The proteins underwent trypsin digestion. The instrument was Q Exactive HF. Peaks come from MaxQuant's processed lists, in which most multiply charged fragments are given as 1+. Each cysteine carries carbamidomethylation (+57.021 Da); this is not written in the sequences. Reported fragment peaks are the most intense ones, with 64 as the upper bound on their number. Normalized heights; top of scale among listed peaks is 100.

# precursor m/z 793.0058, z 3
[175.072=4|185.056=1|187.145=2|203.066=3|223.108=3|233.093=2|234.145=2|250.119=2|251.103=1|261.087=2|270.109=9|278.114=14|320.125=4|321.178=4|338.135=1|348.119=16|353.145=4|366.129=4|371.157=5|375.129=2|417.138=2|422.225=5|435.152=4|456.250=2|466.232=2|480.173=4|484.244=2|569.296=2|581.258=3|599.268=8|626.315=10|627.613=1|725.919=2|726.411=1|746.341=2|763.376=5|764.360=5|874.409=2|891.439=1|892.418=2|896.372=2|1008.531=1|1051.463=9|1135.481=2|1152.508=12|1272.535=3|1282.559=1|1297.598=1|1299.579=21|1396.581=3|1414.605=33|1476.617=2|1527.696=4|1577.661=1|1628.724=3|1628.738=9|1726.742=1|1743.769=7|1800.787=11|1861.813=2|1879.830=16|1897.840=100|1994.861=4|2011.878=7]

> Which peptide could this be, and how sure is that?
* DSYNPGDTIDFTCQHGFTSSK (99%)

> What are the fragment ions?
mz,ion
175.072,a2
185.056,b2-H2O
203.066,b2
223.108,int SY-CO
233.093,int SY-H2O
234.145,y2
250.119,int YN-CO
251.103,int SY
270.109,int PGD
278.114,int YN
321.178,y3
338.135,a3
348.119,b3-H2O
366.129,b3
371.157,int PGDT
422.225,y4
480.173,b4
484.244,int PGDTI
569.296,y5
599.268,int PGDTID
626.315,y6
746.341,y7-NH3
763.376,y7
874.409,y8-NH3
891.439,y8
1051.463,y9
1135.481,y10-NH3
1152.508,y10
1282.559,y11-NH3
1299.579,y11
1414.605,y12
1527.696,y13
1628.738,y14
1726.742,y15-NH3
1743.769,y15
1800.787,y16
1879.830,y17-H2O
1897.840,y17
1994.861,y18-NH3
2011.878,y18

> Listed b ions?
b2, b3 and b4.

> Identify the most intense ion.
That's y17 at m/z 1897.840, in other words the last 17 residues (PGDTIDFTCQHGFTSSK), charge 1+.

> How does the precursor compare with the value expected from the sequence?
Referenced to the computed m/z of 793.0061, the error is -0.4 ppm.